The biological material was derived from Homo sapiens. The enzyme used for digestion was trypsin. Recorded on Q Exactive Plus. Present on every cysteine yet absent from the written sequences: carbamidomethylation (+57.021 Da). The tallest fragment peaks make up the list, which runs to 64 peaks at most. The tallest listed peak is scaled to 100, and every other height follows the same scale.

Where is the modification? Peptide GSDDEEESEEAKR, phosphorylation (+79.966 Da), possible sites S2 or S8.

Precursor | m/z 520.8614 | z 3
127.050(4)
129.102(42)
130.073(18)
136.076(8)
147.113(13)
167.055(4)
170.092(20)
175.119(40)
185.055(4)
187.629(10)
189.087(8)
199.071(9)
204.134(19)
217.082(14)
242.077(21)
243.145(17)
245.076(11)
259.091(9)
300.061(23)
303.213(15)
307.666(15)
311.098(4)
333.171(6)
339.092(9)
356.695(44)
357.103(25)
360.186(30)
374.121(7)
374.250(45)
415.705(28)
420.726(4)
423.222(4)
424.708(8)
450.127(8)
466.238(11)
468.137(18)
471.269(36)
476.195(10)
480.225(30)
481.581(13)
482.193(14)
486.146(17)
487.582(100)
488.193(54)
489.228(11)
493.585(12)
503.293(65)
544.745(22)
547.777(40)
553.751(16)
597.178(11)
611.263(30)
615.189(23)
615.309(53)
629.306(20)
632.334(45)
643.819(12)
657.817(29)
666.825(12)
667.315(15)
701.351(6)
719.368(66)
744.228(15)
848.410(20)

It is S2, and not S8, that fits y_6(2+) at 360.186, y_10(2+) at 611.263 and y_6 at 719.368. The modification is placed on S2, which gives GS(ph)DDEEESEEAKR.

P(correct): 99%
Fragment annotation: {"y_1": 175.12, "y_2": 303.21, "y_3": 374.25, "y_3(2+)": 187.63, "y_4": 503.29, "y_5": 632.33, "y_6": 719.37, "y_6(2+)": 360.19, "y_7": 848.41, "y_7(2+)": 424.71, "y_8(2+)": 489.23, "y_9(2+)": 553.75, "y_10(2+)": 611.26, "y_4-18(2+)": 243.15, "y_5-17": 615.31, "y_5-18(2+)": 307.67, "y_6-18": 701.35, "y_7-18(2+)": 415.71, "y_8-18(2+)": 480.23, "y_9-18(2+)": 544.75, "b_2-98": 127.05, "b_3-98": 242.08, "b_4-98": 357.10, "b_5-98": 486.15, "b_6-98": 615.19, "b_7-98": 744.23, "int(ES-28)": 189.09, "int(ES-18)": 199.07, "int(ES)": 217.08, "int(DE)": 245.08, "int(EE)": 259.09, "int(DEE)": 374.12}